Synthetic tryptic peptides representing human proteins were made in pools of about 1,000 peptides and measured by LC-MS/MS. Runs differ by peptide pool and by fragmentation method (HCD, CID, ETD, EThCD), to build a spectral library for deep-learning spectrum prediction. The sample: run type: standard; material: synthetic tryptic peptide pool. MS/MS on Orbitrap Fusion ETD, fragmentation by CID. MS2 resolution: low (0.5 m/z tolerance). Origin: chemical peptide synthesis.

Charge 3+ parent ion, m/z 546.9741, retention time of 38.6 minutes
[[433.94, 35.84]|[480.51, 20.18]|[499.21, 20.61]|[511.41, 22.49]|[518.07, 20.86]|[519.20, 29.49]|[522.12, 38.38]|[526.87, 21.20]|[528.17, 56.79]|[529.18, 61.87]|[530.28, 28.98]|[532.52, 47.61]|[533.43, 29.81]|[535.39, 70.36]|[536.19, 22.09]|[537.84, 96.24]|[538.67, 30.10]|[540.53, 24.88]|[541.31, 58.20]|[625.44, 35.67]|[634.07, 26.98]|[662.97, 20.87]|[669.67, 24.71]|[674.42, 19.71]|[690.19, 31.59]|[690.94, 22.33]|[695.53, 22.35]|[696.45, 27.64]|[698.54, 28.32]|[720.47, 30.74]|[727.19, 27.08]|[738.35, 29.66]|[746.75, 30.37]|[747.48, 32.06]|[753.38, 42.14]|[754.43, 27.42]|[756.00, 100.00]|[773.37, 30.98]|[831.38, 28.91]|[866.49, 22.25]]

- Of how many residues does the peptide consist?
  14 amino acid residues.

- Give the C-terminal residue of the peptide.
  K = lysine.

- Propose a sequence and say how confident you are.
    KDEITSVLQDHLIK 99%

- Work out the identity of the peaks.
  625.44 (y5); 753.38 (y6); 866.49 (y7); 433.94 (y7²⁺); 526.87 (y9²⁺); 698.54 (y12²⁺); 756.00 (y13²⁺); 674.42 (b6); 773.37 (b7); 690.19 (b12²⁺); 746.75 (b13²⁺); 634.07 (y11²⁺ or b11²⁺); 541.31 (precursor-H2O³⁺)

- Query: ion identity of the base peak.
  The annotation at m/z 756.00 is y13²⁺, which stands for the last 13 residues (DEITSVLQDHLIK), charge 2+.

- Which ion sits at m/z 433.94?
  m/z 433.94 is identified as y7²⁺, representing the last 7 residues (LQDHLIK), charge 2+.

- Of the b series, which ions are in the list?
  b6, b7, b12 and b13.

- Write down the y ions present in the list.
  y5, y6, y7, y9, y12 and y13.